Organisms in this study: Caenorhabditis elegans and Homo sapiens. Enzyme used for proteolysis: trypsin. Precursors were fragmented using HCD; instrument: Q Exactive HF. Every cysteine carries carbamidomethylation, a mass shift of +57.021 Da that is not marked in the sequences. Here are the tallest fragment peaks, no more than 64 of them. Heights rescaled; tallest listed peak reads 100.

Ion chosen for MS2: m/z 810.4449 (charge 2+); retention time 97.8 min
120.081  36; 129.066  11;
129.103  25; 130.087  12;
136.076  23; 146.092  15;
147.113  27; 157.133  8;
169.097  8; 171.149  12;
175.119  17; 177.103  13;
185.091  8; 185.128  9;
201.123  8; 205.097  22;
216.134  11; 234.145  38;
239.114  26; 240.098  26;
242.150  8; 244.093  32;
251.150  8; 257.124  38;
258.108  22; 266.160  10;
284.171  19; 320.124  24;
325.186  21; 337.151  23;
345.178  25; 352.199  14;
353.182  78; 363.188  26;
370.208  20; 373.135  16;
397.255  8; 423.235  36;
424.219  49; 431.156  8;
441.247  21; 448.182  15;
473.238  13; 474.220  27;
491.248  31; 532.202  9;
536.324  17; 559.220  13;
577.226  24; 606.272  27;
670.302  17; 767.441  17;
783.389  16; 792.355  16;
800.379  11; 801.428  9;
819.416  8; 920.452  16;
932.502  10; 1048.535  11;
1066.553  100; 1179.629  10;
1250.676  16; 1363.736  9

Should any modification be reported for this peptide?
Nope.

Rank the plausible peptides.
QQIAIPSDGIAEIHK (confident)

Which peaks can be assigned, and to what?
y10 at 1066.553, b3-NH3 at 353.182, b4-NH3 at 424.219, b2 at 257.124, b4-H2O at 423.235, y1 at 147.113, b2-H2O at 239.114, b2-NH3 at 240.098, y1-H2O at 129.103, b4 at 441.247, b3 at 370.208, y2 at 284.171, y7 at 767.441, b5-H2O at 536.324, y12 at 1250.676, b3-H2O at 352.199, y1-NH3 at 130.087, y10-H2O at 1048.535, y11 at 1179.629, y2-H2O at 266.160, parent-H2O++ at 801.428, internal IA at 185.128, internal IA-CO at 157.133, internal IH at 251.150, internal PS at 185.091, internal QI at 242.150, y3 at 397.255

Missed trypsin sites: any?
No, none.

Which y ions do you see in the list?
y1, y2, y3, y7, y10, y11 and y12.

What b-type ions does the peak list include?
b2, b3 and b4.